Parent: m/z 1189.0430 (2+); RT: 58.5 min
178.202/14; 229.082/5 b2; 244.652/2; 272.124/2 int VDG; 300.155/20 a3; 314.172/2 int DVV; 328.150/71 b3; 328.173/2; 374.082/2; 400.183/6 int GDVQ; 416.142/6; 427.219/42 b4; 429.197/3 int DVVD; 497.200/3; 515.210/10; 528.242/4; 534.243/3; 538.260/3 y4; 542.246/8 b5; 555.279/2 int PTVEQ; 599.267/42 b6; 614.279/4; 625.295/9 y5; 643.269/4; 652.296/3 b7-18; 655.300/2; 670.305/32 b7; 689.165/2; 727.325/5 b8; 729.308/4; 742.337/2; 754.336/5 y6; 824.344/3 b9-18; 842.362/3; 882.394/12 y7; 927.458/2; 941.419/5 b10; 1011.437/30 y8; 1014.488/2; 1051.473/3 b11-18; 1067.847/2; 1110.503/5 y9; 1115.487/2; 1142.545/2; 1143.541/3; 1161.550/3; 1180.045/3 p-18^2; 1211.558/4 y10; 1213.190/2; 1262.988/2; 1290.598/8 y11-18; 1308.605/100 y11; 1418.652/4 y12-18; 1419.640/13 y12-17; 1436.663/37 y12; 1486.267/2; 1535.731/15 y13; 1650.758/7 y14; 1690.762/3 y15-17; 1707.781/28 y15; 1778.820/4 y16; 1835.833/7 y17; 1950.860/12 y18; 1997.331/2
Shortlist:
1. [Acetyl]-ADVVDGAGDVQPTVEQESRSFE (99%)
Modified residues: acetylation on the N-terminus; Calculated monoisotopic mass: 2376.0717 Da; Precursor error: -0.1 ppm; Explained intensity: 86%; Bonds covered: 17 of 21; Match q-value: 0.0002; Organism: Physcomitrium patens; Observed mass: 2376.071 Da; Order not fixed by the main ion series: A1-D2, R19-E22

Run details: The material is from Physcomitrium patens. Experimental condition: material: gametophore; extract: endogenous peptides. Data were acquired on peptides that had not been treated with a protease. Note that the data were acquired on Q Exactive HF with HCD fragmentation.